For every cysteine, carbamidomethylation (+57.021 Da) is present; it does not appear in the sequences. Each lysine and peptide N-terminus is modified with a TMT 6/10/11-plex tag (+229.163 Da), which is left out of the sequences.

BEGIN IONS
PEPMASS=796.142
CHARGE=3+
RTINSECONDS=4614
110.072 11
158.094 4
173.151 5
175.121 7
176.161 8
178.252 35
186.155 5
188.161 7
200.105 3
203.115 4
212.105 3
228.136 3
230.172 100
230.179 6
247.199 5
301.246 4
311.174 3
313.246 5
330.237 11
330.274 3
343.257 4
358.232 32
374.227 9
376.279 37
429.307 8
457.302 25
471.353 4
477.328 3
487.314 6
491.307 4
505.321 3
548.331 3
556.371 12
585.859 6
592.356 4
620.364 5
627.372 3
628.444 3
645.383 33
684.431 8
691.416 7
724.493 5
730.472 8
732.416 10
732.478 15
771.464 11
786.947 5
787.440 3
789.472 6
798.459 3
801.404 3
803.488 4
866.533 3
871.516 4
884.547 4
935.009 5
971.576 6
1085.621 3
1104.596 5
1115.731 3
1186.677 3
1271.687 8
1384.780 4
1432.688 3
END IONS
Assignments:
230.172 → whole tag
330.237 → a1+
358.232 → b1+
376.279 → y1+
429.307 → a2+
457.302 → b2+
491.307 → y2+
548.331 → y3+
556.371 → b3+
627.372 → y4-H2O+
645.383 → y4+
684.431 → b4+
771.464 → b5+
866.533 → b6-H2O+
871.516 → b12++
884.547 → b6+
971.576 → b7+
1085.621 → b8+
1115.731 → y6+
1271.687 → b10+
1384.780 → b11+
Peptide call: QVVQSISNGELKPGDK
Assignment confidence: firm
Mods: only the fixed ones
Elemental formula: C96[13C]12H183N24[15N]3O32
Theoretical neutral mass: 2385.3836 Da
Share of listed intensity explained: 56%
From protein: GntR domain protein (Dhaf_4413, B8FVL6)

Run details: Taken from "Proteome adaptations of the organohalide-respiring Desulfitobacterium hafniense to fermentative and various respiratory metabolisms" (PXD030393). The sample originates from Desulfitobacterium hafniense DCB-2. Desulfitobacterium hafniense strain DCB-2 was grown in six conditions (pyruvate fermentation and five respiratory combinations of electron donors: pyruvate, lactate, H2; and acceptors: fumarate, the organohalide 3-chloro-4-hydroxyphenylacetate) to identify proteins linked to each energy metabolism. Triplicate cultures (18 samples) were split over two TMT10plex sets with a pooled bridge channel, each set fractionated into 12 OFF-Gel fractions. Conditions of this sample: strain: DCB-2; material: cells; extract: OFF-Gel peptide fraction; fraction: 07. Protein digestion was performed with trypsin. Fragmentation was carried out by HCD, with Orbitrap Fusion Lumos as the instrument.